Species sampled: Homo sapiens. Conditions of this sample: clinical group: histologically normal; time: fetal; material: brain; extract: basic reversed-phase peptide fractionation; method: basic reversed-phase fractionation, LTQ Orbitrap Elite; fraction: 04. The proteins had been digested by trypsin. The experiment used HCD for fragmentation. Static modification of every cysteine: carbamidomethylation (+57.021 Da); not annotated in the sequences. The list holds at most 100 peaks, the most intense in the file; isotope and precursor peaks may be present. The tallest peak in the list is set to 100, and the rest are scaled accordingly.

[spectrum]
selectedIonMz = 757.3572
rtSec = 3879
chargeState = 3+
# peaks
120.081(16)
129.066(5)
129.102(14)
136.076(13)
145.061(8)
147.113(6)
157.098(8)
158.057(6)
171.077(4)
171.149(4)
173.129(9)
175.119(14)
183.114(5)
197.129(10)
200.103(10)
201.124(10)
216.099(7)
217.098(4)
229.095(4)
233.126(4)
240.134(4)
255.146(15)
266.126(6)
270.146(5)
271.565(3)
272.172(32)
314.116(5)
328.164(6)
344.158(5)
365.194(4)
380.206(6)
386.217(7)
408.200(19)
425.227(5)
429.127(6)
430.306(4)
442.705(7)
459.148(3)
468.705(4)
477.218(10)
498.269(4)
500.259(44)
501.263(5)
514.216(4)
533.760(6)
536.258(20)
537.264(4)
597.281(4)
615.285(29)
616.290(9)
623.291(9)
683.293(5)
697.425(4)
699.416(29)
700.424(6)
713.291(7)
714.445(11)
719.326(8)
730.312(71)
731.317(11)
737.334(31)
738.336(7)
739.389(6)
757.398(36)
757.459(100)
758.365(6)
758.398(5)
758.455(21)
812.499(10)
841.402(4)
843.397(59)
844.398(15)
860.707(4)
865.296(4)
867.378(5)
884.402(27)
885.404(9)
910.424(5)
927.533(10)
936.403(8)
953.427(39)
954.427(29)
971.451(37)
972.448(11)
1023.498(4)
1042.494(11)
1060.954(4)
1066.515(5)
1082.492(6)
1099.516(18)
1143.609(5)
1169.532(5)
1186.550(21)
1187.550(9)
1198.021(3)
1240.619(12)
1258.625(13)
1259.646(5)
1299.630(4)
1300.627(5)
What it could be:
1. [+43.0058]-NLHQSNFSLSGAQIDDNNPR, 99%
Formula: C93H144N32O35
Error: +1.1 ppm
Share of listed intensity explained: 59%
From protein: Dihydropyrimidinase-related protein 1 (CRMP1, Q14194)
Location: 533-552
Taxon: Homo sapiens
Stretches of unproven order: L2-H3, S8-L9, A12-Q13
What each peak is:
mz,ion
175.119,y1 +R
272.172,y2 +P
386.217,y3 +N
500.259,y4 +N
615.285,y5 +D
730.312,y6 +D
843.397,y7 +I
1042.494,y9 +AQ
1099.516,y10 +G
1186.550,y11 +S
158.057,b1 +[+43.0058]-N
408.200,b3 +LH
536.258,b4 +Q
623.291,b5 +S
737.334,b6 +N
884.402,b7 +F
442.705,b7^2
255.146,y2-NH3
597.281,y5-H2O
713.291,y6-NH3
1082.492,y10-NH3
719.326,b6-H2O
867.378,b7-NH3
953.427,b8-H2O
477.218,b8-H2O^2
1066.515,b9-H2O
533.760,b9-H2O^2
380.206,a3
129.066,GA internal
145.061,SG internal
173.129,SL-CO internal
183.114,SL-H2O internal
200.103,AQ internal
201.124,SL internal
216.099,QS internal
229.095,NN internal
266.126,HQ internal
344.158,SGAQ internal
459.148,DDNN internal
120.081,F immonium
501.263,y4 13C
537.264,b4 13C
616.290,y5 13C
731.317,y6 13C
738.336,b6 13C
844.398,y7 13C
885.404,b7 13C
954.427,b8-H2O 13C
1187.550,y11 13C